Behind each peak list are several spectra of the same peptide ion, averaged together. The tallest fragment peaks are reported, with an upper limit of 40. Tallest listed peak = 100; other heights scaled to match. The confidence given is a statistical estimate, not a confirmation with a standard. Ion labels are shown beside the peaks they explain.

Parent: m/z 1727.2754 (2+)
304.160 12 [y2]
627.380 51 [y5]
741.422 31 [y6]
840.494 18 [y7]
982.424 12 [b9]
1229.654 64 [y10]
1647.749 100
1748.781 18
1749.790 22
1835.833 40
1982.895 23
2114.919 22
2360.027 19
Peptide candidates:
1. NDLSYAGNFLNM[Oxidation]M[Oxidation]FSTPC[Carbamidomethyl]EPYEVNPILER [about even]

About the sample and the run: The sample is from Escherichia coli. Fragmentation method: HCD.